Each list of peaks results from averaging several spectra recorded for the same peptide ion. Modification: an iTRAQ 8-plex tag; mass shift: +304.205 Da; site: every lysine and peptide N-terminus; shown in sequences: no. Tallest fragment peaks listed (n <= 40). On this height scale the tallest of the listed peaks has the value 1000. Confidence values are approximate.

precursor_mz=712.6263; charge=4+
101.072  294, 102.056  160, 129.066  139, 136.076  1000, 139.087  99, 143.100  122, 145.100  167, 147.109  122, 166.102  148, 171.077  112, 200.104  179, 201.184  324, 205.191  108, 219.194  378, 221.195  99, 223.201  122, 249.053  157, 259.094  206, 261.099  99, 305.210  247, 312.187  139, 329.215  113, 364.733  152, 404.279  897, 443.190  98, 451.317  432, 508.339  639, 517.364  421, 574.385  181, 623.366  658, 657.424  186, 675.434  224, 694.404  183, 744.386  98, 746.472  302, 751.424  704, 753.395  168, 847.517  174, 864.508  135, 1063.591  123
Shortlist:
  VIGTATSEN(+0.98)GAQAISDYLGAN(+0.98)GK (0.99)
Molecular formula: C108[13C]14H199N31[15N]2O44; Cleavages seen: 13 of 22; Source protein: 3-oxoacyl-[acyl-carrier-protein] reductase FabG (fabG, P0AEK2); Protein positions: 32-54; Order not shown by the fragments: S7-E8, N9-Y17
What each peak is: 451.32 y1, 508.34 y2, 623.37 y3, 312.19 y3^2, 694.40 y4, 751.42 y5, 864.51 y6, 404.28 b1, 517.36 b2, 574.39 b3, 675.43 b4, 746.47 b5, 847.52 b6, 1063.59 b8, 657.42 b4-H2O, 129.07 internal GA, 200.10 internal AQ, 101.07 immonium Q, 102.06 immonium E, 136.08 immonium Y, 305.21 tag ion

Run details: This sample is of Escherichia coli origin. The technique used to fragment the peptides was HCD.